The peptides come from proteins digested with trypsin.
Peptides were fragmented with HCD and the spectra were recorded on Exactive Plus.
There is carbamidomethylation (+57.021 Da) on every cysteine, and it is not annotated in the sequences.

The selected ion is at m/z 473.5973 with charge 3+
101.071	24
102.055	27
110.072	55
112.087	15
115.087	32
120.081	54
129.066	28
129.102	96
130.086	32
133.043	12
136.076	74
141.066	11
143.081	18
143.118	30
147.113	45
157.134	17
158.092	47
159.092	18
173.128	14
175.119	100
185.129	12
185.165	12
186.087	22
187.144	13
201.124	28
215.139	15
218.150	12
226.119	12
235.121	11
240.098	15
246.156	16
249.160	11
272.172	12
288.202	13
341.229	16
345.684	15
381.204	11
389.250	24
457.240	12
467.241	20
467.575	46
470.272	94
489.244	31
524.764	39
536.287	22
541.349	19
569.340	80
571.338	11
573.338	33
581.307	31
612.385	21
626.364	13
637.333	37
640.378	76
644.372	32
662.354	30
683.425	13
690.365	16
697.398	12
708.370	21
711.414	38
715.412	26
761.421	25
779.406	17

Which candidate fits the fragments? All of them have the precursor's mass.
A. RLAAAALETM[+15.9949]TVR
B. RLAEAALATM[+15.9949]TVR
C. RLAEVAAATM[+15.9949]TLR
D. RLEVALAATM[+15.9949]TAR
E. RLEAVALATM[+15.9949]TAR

Answer: C

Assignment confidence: 99%
Peak annotations:
mz,ion
102.06,imm(E)
112.09,imm(R-NH3)
158.09,y1-NH3
175.12,y1
288.20,y2
341.23,b3
345.68,y6-H2O++
381.20,y7-H2O++
389.25,y3
470.27,b4
536.29,y4
541.35,a5
569.34,b5
573.34,y5-CH4SO
612.39,a6
637.33,y5
640.38,b6
644.37,y6-CH4SO
690.37,y6-H2O
708.37,y6
711.41,b7
715.41,y7-CH4SO
779.41,y7